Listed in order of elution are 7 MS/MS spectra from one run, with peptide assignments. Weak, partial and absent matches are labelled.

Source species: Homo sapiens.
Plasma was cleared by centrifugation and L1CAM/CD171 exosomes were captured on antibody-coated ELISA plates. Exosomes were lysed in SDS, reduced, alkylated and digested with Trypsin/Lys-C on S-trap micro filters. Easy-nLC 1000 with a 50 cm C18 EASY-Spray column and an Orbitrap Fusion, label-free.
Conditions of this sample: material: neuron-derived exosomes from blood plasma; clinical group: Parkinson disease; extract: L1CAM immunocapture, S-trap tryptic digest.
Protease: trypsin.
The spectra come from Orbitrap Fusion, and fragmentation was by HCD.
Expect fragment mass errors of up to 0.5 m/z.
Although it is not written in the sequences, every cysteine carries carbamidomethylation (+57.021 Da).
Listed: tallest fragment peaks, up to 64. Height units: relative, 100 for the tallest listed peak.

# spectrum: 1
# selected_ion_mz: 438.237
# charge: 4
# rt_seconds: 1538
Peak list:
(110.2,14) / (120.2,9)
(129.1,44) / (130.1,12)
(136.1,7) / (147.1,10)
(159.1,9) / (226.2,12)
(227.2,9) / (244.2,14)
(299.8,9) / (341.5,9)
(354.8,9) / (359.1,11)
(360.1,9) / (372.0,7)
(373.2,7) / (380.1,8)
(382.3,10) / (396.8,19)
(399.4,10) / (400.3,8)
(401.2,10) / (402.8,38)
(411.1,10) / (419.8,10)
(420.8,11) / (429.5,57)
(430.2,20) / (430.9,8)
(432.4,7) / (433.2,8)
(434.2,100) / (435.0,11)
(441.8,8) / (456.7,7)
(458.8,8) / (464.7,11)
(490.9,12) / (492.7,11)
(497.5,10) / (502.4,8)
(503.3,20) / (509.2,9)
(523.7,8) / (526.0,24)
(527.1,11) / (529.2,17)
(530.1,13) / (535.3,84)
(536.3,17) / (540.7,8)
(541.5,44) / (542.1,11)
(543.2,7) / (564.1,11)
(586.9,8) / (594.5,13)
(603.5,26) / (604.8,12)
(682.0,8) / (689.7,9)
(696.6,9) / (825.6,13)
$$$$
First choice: KDNSVHWERPQKPK selected as M+1, fairly confident; KTTLTSHVLSHGESPR, doubtful
The fragments do not clearly separate these candidates.
Calculated monoisotopic mass: 1747.9118 Da; Intensity explained: 31%
Matched peaks, assuming the first: 434.2 = b7^2 | 129.1 = y1-H2O | 402.8 = y9^3 | 603.5 = y9^2 | 244.2 = y2 or b2 | 110.2 = imm. H | 226.2 = y2-H2O or b2-H2O | 147.1 = y1 | 689.7 = b11^2 | 696.6 = y11^2 | 159.1 = imm. W | 341.5 = b6^2 | 441.8 = y7^2 | 372.0 = y3

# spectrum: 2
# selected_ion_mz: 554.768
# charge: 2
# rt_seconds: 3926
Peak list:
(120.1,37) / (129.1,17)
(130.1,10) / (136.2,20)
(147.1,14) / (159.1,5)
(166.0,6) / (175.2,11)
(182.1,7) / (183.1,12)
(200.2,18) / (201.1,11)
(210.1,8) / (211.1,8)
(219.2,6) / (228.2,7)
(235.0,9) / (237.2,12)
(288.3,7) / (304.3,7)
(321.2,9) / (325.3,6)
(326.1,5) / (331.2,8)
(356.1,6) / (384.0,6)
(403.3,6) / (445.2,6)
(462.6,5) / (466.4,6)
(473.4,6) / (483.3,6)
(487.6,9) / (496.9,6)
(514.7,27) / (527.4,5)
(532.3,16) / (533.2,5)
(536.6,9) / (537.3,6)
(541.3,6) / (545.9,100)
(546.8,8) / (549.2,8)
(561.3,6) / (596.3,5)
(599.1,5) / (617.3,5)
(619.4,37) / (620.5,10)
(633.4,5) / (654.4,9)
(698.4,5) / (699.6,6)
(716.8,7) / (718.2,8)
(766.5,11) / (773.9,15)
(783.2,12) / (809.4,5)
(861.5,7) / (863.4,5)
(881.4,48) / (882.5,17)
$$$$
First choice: QVDFSEVER, confident
Calculated monoisotopic mass: 1107.5197 Da; Intensity explained: 48%; Source protein: Plasminogen activator inhibitor 1 (SERPINE1, P05121)
Matched peaks: 545.9 = parent-H2O^2 | 881.4 = y7 | 619.4 = y5 | 120.1 = imm. F | 200.2 = a2 | 882.5 = y7+i | 532.3 = y4 | 766.5 = y6 | 175.2 = y1 | 620.5 = y5+i | 211.1 = b2-NH3 | 210.1 = b2-H2O | 304.3 = y2 | 228.2 = b2 | 403.3 = y3 | 326.1 = b3-NH3 | 863.4 = y7-H2O | 533.2 = y4+i

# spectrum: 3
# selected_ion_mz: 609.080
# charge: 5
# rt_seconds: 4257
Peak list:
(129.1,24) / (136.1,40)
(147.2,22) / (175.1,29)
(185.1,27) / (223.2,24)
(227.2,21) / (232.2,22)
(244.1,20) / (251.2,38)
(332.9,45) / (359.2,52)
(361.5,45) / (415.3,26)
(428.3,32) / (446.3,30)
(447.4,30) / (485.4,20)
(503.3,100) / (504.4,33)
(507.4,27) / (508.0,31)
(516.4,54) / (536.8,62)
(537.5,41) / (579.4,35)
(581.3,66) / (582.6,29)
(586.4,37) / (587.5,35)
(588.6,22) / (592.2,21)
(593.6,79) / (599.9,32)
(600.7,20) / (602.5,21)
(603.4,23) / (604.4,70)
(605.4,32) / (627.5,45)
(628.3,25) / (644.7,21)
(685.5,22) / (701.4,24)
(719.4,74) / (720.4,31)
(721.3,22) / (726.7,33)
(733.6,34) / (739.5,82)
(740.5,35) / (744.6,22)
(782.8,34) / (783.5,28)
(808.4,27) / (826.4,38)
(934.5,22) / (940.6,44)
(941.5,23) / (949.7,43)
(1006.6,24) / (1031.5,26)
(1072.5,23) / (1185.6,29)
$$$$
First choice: HLSQDTGSPSGM(+15.99)RPWEDLPSQDTGSPSR, confident
Calculated monoisotopic mass: 3040.3581 Da; Intensity explained: 43%; Source protein: Coagulation factor V (F5, P12259)
Matched peaks: 503.3 = y5 | 739.5 = b7 or y20^3 | 719.4 = y7 | 604.4 = y6 | 581.3 = b5 | 516.4 = y10^2 | 359.2 = y3 | 940.6 = b17-H2O^2 | 949.7 = b17^2 | 251.2 = b2 | 826.4 = b8 | 504.4 = y5+i | 605.4 = y6+i | 720.4 = y7+i | 446.3 = y4 | 175.1 = y1 | 808.4 = b8-H2O | 1031.5 = y10 | 223.2 = a2 | 934.5 = y9 | 485.4 = y5-H2O | 244.1 = y2-H2O

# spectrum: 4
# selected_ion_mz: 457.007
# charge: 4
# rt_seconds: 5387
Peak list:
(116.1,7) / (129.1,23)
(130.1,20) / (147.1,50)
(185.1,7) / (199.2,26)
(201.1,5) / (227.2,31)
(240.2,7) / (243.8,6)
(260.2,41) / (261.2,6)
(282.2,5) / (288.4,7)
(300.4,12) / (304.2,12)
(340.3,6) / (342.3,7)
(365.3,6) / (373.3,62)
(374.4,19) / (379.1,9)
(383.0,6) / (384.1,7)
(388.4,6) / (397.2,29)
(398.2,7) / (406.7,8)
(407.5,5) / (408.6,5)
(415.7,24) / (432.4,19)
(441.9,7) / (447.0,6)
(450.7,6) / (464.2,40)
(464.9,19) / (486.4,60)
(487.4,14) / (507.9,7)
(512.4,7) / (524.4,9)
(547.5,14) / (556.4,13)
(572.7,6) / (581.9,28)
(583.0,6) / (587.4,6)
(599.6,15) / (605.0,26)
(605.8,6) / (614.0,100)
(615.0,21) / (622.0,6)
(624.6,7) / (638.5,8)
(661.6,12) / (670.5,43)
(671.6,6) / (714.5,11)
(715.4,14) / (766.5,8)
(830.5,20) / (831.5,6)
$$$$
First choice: M(+15.99)RPWKDPPSDLLLLK, fairly confident
Calculated monoisotopic mass: 1823.9968 Da; Intensity explained: 59%; Source protein: Coagulation factor V (F5, P12259)
Matched peaks: 614.0 = b10^2 | 373.3 = y3 | 486.4 = y4 | 147.1 = y1 | 670.5 = b11^2 | 260.2 = y2 | 464.2 = b7^2 | 605.0 = b10-H2O^2 | 415.7 = b6^2 | 129.1 = y1-H2O | 830.5 = b6 or y14-H2O^2 | 374.4 = y3+i | 599.6 = y5 | 715.4 = b5 | 487.4 = y4+i | 661.6 = b11-H2O^2 | 300.4 = y5^2 | 304.2 = b2 | 714.5 = y6 | 587.4 = b4 | 243.8 = y4^2 | 201.1 = b3^2

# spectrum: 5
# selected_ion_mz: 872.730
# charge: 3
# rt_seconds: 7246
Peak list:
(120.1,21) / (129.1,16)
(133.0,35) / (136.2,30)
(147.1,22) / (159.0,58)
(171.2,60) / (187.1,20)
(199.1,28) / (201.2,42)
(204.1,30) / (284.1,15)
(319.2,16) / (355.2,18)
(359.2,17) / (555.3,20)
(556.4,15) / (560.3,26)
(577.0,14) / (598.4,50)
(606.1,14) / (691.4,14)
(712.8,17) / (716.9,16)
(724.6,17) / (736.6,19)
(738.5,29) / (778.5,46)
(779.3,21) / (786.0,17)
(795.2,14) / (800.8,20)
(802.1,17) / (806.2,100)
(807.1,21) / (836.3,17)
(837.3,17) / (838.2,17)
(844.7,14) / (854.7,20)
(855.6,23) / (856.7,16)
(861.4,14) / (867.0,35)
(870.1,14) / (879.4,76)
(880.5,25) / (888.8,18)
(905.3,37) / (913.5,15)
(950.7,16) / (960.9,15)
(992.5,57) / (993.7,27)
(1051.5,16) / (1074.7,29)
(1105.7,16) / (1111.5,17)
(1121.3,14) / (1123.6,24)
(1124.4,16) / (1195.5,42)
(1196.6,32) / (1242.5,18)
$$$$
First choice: GESVTVTM(+15.99)DNVGTWMLTSMNSSPR, leaning; GESVTVTMDNVGTWM(+15.99)LTSMNSSPR, doubtful
Positional isomers that this scan does not fully resolve.
Source protein: Coagulation factor V (F5, P12259)
Matched peaks, assuming the first: 879.4 = y8 | 159.0 = imm. W | 992.5 = y9 | 778.5 = y7 | 867.0 = parent-H2O^3 | 738.5 = b14-H2O^2 | 993.7 = y9+i | 560.3 = y5 | 880.5 = y8+i | 1123.6 = y10 | 779.3 = y7+i | 187.1 = b2 | 555.3 = b6-H2O | 355.2 = b4-H2O | 359.2 = y3 | 1124.4 = y10+i | 691.4 = y6 | 861.4 = y8-H2O

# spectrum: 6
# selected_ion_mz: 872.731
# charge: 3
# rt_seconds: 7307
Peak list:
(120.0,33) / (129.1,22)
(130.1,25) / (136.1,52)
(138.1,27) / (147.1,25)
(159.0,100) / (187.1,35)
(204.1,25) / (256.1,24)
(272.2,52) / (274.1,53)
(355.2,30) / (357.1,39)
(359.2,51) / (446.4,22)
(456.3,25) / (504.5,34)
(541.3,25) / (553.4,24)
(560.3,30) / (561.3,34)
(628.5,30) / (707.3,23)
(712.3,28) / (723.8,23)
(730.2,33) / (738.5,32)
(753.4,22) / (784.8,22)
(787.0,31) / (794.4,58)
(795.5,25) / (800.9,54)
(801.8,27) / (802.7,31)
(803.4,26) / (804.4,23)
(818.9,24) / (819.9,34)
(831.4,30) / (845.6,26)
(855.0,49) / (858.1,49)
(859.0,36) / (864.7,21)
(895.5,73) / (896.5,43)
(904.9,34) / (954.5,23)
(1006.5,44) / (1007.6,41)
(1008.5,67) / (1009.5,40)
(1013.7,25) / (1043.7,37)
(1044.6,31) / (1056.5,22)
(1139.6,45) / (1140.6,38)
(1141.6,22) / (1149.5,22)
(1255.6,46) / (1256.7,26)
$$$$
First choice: GESVTVTMDNVGTWMLTSM(+15.99)NSSPR, fairly confident
Calculated monoisotopic mass: 2615.1666 Da; Intensity explained: 39%; Source protein: Coagulation factor V (F5, P12259)
Matched peaks: 159.0 = imm. W | 895.5 = y8 | 1008.5 = y9 | 794.4 = y7 | 274.1 = b3 | 272.2 = y2 | 359.2 = y3 | 1139.6 = y10 | 896.5 = y8+i | 1009.5 = y9+i | 1140.6 = y10+i | 187.1 = b2 | 560.3 = y5 | 355.2 = b4-H2O | 456.3 = b5-H2O | 795.5 = y7+i | 1013.7 = y18-H2O^2 | 256.1 = b3-H2O | 707.3 = y6 | 446.4 = y4

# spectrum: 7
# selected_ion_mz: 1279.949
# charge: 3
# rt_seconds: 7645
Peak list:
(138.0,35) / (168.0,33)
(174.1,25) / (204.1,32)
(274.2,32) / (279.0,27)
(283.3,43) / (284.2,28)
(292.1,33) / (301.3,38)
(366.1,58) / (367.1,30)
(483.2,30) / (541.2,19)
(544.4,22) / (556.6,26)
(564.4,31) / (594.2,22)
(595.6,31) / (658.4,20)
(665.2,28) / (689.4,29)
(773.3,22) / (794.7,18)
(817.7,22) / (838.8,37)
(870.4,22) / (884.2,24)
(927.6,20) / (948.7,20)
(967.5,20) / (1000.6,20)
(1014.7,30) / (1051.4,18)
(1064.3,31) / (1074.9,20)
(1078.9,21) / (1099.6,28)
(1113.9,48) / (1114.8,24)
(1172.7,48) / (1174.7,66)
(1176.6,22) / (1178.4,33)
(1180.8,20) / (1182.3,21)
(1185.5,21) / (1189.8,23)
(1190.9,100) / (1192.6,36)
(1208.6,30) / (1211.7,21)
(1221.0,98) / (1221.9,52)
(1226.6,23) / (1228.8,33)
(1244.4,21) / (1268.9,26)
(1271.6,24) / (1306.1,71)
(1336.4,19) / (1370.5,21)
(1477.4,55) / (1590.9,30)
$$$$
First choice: NSVDELNNNVEAVSQTSSSSFQYMYLLKDLWQK, fairly confident
Calculated monoisotopic mass: 3836.8203 Da; Intensity explained: 26%; Source protein: Fibrinogen beta chain (FGB, P02675)
Matched peaks: 1221.0 = y20^2 | 1306.1 = y22^2 | 301.3 = b3 | 138.0 = y2^2 | 1228.8 = b11 | 1590.9 = y27^2 | 689.4 = y5 | 1099.6 = b10 | 174.1 = a2 | 1271.6 = a12 | 1189.8 = y9-NH3 | 817.7 = y6 | 1370.5 = y23^2 | 1211.7 = y20-H2O^2 or b11-NH3 | 1000.6 = b9 | 658.4 = b6